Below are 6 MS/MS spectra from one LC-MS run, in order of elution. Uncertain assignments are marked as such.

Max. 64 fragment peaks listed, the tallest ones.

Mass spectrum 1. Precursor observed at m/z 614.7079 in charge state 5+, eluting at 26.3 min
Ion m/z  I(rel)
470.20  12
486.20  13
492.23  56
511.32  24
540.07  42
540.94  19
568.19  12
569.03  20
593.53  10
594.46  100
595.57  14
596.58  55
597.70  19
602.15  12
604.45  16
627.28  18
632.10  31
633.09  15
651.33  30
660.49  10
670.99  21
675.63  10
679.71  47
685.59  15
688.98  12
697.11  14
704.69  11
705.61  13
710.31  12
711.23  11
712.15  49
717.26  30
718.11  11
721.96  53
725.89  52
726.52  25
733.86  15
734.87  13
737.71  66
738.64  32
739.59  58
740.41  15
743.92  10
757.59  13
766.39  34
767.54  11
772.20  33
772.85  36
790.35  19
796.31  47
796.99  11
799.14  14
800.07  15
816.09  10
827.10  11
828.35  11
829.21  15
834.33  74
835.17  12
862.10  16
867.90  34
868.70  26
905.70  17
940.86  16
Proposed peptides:
  VADALTNAVAH[+57.0215]VDDM[+15.9949]PNALSALSDLHAHK, probability 0.25
  VADALTNAVAHVD[+57.0215]DM[+15.9949]PNALSALSDLHAHK, probability 0.05
Ions assigned, taking the likeliest candidate:
- b5, 470.20
- y4, 492.23
- y14++, 737.71
- y21+++, 772.20
- b15++, 799.14

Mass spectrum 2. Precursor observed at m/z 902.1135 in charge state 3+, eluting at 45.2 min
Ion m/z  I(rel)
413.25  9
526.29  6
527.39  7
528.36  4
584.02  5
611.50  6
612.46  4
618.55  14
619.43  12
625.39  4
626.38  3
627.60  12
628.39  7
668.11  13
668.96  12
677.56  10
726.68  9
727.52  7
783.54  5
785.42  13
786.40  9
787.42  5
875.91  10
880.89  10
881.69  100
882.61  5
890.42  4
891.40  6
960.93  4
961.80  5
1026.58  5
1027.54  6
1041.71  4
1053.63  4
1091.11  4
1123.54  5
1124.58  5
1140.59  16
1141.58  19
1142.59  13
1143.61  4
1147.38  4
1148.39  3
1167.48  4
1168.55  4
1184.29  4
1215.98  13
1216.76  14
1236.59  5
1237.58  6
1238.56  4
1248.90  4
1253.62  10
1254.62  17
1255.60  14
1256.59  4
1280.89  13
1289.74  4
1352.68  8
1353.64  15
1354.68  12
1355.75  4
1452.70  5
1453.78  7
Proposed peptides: none found

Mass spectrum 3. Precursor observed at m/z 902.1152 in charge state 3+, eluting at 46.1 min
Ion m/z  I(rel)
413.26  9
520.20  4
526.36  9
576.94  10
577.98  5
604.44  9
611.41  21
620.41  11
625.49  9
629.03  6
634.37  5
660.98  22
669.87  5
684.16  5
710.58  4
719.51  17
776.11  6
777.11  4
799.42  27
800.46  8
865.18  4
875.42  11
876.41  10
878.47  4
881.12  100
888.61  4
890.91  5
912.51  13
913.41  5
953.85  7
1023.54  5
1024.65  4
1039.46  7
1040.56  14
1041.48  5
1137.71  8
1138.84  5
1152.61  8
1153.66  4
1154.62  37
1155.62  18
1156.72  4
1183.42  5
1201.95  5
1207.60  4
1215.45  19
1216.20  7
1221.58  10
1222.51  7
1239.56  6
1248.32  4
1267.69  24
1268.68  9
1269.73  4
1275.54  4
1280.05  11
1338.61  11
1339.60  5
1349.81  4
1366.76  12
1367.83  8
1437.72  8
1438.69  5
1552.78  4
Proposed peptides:
  RM[+15.9949]PC[+57.0215]AEDYLSVVLNQLC[+71.0371]VLHEK, probability 0.70
  RMP[+15.9949]C[+57.0215]AEDYLSVVLNQLC[+71.0371]VLHEK, probability 0.05
Ions assigned, taking the likeliest candidate:
- y3, 413.26
- b8++, 520.20
- y4, 526.36
- b9++, 576.94
- b10++, 620.41
- y5, 625.49
- y10++, 634.37
- b11-H2O++, 660.98
- b11++, 669.87
- y11++, 684.16
- b12++, 719.51
- b13++, 776.11
- y6, 799.42
- y6 isotope, 800.46
- y7, 912.51
- y7 isotope, 913.41
- y8-NH3, 1023.54
- y8-NH3 isotope, 1024.65
- b8, 1039.46
- y8, 1040.56
- y8 isotope, 1041.48
- b19-H2O++, 1137.71
- y9, 1154.62
- y9 isotope, 1155.62
- b20++, 1215.45
- b10-H2O, 1221.58
- b10, 1239.56
- y10, 1267.69
- y10 isotope, 1268.68
- b21++, 1280.05
- b11, 1338.61
- b11 isotope, 1339.60
- y11, 1366.76
- y11 isotope, 1367.83
- b12, 1437.72
- b12 isotope, 1438.69
- y13, 1552.78

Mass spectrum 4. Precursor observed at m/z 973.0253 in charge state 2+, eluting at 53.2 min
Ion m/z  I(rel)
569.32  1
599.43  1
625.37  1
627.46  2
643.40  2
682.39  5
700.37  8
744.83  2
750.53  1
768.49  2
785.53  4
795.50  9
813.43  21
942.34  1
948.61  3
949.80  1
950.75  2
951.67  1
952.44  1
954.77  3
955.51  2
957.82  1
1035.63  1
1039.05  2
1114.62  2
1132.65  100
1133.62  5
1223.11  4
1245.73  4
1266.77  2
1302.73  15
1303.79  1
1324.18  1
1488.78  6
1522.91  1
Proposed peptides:
  ITE[+14.0157]VWGIPSPIDTVFTR, probability 0.35
Ions assigned:
- b5-H2O, 625.37
- b5, 643.40
- b6-H2O, 682.39
- b6, 700.37
- y13++, 744.83
- a7, 785.53
- b7-H2O, 795.50
- b7, 813.43
- y8, 948.61
- y8 isotope, 949.80
- y10-H2O, 1114.62
- y10, 1132.65
- y10 isotope, 1133.62
- y11, 1245.73
- y12, 1302.73
- y12 isotope, 1303.79
- y13, 1488.78

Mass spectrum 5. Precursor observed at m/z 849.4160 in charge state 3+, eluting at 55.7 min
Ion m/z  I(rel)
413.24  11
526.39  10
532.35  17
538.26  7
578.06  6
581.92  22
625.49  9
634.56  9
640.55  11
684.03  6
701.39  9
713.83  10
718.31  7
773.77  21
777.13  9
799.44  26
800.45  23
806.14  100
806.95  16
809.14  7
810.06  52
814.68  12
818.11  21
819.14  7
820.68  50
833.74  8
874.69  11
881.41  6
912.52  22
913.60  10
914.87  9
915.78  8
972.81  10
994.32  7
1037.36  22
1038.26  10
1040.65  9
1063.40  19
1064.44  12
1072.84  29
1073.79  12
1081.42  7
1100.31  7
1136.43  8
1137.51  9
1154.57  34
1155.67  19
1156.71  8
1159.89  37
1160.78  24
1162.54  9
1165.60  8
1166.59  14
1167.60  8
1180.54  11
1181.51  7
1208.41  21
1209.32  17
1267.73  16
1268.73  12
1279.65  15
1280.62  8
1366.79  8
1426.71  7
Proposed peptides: unknown

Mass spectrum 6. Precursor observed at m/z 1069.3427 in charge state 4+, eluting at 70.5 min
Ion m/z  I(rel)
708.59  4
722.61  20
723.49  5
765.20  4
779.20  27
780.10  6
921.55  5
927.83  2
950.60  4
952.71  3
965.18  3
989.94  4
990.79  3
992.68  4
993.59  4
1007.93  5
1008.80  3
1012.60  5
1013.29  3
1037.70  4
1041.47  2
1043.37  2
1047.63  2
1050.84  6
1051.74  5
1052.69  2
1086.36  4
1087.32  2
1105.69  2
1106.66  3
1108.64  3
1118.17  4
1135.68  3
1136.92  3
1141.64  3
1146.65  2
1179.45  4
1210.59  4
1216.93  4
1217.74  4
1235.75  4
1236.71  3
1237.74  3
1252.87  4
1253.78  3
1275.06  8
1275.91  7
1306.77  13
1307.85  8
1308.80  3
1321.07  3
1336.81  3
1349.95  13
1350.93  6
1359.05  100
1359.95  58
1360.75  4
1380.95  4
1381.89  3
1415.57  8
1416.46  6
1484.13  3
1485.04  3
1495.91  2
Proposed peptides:
  LLSH[+15.9949]C[+57.0215]LLVTLAAHLPAEFTPAVHASLDKFLASVSTVLTSK, probability 0.65
  LLSHC[+57.0215]LLVTLAAH[+15.9949]LPAEFTPAVHASLDKFLASVSTVLTSK, probability 0.15
Ions assigned, taking the likeliest candidate:
- y9, 921.55
- y10, 992.68
- y20++, 1037.70
- y11, 1105.69
- b11, 1237.74
- y24++, 1275.06
- y26-H2O++, 1349.95
- y26++, 1359.05
- y13, 1380.95
- y13 isotope, 1381.89
- y27++, 1415.57
- y14, 1495.91

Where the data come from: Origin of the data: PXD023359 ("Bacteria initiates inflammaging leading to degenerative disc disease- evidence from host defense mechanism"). The sample derives from Homo sapiens. The study asks whether bacteria trigger innate immune stimulation and inflammaging that lead to degenerative disc disease. It compares the proteomes of nucleus pulposus tissue from normal discs of brain-dead organ donors with herniated discs from microdiscectomy and degenerated discs from spinal fusion. Protease used: trypsin. Measured on LTQ Orbitrap Velos (CID). Fragment masses are of low resolution, good to about 0.5 m/z.